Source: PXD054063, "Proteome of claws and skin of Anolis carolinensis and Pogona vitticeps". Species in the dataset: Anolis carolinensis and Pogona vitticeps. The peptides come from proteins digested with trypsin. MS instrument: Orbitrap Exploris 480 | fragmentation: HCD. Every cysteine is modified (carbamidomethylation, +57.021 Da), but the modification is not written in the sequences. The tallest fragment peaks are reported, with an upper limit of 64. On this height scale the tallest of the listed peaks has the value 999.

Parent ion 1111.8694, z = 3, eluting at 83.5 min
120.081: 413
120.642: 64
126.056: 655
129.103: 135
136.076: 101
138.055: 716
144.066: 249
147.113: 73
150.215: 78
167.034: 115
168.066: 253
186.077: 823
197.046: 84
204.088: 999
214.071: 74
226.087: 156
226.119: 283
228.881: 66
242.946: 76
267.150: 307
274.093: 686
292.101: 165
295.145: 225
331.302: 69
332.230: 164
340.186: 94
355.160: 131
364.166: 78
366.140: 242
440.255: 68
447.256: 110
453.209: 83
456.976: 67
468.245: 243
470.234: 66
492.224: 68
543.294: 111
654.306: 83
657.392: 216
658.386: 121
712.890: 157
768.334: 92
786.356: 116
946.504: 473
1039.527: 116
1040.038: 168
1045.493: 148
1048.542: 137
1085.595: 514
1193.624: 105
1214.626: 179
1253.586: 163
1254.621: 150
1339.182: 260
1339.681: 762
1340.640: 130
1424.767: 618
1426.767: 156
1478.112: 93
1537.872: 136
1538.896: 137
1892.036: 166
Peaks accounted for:
ion	m/z
y1	147.113
y3	332.230
y4	447.256
y6	657.392
y10	1085.595
y10^2	543.294
y11	1214.626
y13	1424.767
y13^2	712.890
y14	1537.872
y17	1892.036
y17^2	946.504
y19^2	1039.527
b2	295.145
b4	453.209
b7	786.356
b11	1253.586
y1-H2O	129.103
b7-H2O	768.334
a2	267.150
ox HexNAc fragment	138.055
ox HexNAc fragment	144.066
ox HexNAc-2H2O	168.066
ox HexNAc-H2O	186.077
ox HexNAc	204.088
ox NeuAc-H2O	274.093
ox NeuAc	292.101
ox HexHexNAc	366.140
Y0^2	1339.182
PQ internal	226.119
ELP internal	340.186
EPQ internal	355.160
PQEL internal	468.245
Imm-F	120.081
y19^2 iso1	1040.038
Y0^2 iso1	1339.681
Sequence: FFASFGEPQELPIEPTETPIDGKK with O-linked sugar of composition HexNAc1Hex1NeuAc1 (+656.228 Da) (unlocalised)
Certainty: 90%
Measured neutral mass: 3332.586 Da